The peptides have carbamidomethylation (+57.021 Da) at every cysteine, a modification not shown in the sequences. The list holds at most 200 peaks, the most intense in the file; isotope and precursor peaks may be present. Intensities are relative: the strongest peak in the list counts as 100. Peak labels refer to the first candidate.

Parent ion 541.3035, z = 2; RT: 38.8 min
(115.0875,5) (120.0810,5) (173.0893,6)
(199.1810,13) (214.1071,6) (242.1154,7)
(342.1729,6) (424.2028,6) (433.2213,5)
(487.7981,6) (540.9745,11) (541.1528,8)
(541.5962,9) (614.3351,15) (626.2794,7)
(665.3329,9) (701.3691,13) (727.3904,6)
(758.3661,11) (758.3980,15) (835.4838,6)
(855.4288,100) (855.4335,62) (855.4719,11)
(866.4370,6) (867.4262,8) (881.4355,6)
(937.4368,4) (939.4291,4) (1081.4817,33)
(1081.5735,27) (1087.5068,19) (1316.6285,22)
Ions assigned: y6 614.3351, y7 +S 701.3691, y8 +G 758.3661, y9 +P 855.4335, y7-H2O++ 342.1729, a2 199.1810, internal PGS 242.1154
Shortlist: {"IIPGSPAAEAR": "90%"}
Modifications: none; Calculated monoisotopic mass: 1080.5928 Da; Mass error: -0.3 ppm; Share of listed intensity explained: 26%; Taxon: Fasciola hepatica; Observed mass: 1080.592 Da; Order not fixed by the main ion series: P6-R11

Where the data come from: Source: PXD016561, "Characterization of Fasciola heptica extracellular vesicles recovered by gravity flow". Organism: Fasciola hepatica. Sample details: material: extracellular vesicles from excretory-secretory products; time: adult stage, 5 h culture; extract: gravity flow dialysis isolation. The proteins had been digested by trypsin.